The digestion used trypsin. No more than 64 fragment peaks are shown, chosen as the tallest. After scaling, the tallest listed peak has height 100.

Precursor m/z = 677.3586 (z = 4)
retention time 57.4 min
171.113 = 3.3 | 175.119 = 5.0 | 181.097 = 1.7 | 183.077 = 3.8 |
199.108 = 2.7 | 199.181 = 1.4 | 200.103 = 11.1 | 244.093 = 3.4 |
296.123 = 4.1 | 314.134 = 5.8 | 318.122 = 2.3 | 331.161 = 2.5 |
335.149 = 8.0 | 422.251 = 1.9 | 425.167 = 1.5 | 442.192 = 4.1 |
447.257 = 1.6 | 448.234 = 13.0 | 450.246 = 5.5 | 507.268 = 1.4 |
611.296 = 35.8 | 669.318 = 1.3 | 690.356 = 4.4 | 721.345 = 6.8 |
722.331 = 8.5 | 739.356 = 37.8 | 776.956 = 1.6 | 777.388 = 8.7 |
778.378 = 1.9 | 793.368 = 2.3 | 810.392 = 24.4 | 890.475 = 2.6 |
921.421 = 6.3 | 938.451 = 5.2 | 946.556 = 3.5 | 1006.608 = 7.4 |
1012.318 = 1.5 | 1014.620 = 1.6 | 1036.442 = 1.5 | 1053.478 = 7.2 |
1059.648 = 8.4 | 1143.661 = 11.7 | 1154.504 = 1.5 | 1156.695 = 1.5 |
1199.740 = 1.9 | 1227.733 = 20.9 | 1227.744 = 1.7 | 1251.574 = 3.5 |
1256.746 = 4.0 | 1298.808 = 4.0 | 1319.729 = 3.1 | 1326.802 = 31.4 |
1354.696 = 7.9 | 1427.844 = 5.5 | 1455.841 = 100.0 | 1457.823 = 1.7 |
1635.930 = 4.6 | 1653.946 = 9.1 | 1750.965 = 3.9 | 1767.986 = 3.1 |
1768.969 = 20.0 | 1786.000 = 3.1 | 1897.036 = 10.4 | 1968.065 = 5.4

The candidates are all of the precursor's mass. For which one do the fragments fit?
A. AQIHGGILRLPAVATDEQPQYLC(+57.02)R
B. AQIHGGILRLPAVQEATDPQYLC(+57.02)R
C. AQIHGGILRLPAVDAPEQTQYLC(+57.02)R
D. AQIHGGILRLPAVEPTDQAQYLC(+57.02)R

Option: D; peptide: AQIHGGILRLPAVEPTDQAQYLC(+57.02)R.

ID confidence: almost certain
Ions assigned: b14 (1455.84), y5 (739.36), y4 (611.30), b13 (1326.80), y6 (810.39), b12 (1227.73), b17 (1768.97), y3 (448.23), b2 (200.10), b18 (1897.04), b16 (1653.95), y5-NH3 (722.33), b10 (1059.65), y2 (335.15), y8 (1053.48), y7-NH3 (921.42), internal PTD (314.13), b4 (450.25), a14 (1427.84), b19 (1968.07), y7 (938.45), y1 (175.12), b16-H2O (1635.93), internal PTDQ (442.19), internal PTD-H2O (296.12), a13 (1298.81), b17-H2O (1750.97), b2-NH3 (183.08), b9 (946.56), y10 (1251.57), internal DQ (244.09), internal GI (171.11), internal PT (199.11), y6-NH3 (793.37), y2-NH3 (318.12), a12 (1199.74), a4 (422.25), internal PT-H2O (181.10), b15++ (776.96), b11 (1156.70), b5 (507.27)